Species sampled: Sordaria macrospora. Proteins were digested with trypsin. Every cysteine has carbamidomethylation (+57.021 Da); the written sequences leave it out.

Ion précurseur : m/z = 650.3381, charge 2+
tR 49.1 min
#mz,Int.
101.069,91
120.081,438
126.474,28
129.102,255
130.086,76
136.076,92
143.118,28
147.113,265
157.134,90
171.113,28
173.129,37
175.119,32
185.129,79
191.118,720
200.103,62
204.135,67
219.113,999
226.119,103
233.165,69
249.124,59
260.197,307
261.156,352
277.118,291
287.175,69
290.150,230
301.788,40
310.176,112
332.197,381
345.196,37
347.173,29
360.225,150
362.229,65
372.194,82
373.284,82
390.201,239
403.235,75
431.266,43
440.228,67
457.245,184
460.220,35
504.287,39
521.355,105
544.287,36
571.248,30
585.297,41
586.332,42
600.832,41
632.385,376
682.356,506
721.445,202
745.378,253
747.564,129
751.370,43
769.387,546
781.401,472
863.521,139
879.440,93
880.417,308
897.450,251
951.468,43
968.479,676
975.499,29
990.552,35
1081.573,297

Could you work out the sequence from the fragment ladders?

The precursor has m/z 650.3381 and charge 2+, which gives a neutral mass of 1298.662 Da.

y series, C-terminal residue first, counted from water plus a proton (19.018):
y1 147.113: +128.095 = K
y2 310.176: +163.063 = Y
y3 457.245: +147.069 = F
y5 682.356: +225.111 = a gap that fits P + Q (order open)
y6 769.387: +87.031 = S
y7 897.450: +128.063 = Q
y8 968.479: +71.029 = A
y9 1081.573: +113.094 = L/I
Interval from the last y ion to the full peptide (MH+): 218.10 = a gap that fits A + F (order open)

b series, N-terminal end first, starting from the mass of a proton (1.007):
b2 219.113: +218.106 = a gap that fits A + F (order open)
b3 332.197: +113.084 = L/I
b4 403.235: +71.038 = A

From these steps alone: [gap 218.106]LAQS[gap 225.111]FYK. L stands for leucine or isoleucine, which have the same mass.

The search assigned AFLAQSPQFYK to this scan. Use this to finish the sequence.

218.106: AF, 218.106 by calculation
225.111: PQ, 225.111 by calculation
Total: 1298.666 Da calculated, 1298.662 Da from the precursor.

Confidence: firm
Marked peaks:
147.113: y1+
310.176: y2+
457.245: y3+
682.356: y5+
769.387: y6+
897.450: y7+
968.479: y8+
1081.573: y9+
219.113: b2+
332.197: b3+
403.235: b4+
129.102: y1-H2O+
130.086: y1-NH3+
751.370: y6-H2O+
879.440: y7-H2O+
880.417: y7-NH3+
191.118: a2+
157.134: internal LA-CO
185.129: internal LA
200.103: internal AQ
226.119: internal PQ
460.220: internal SPQF
101.069: imm. Q
120.081: imm. F
136.076: imm. Y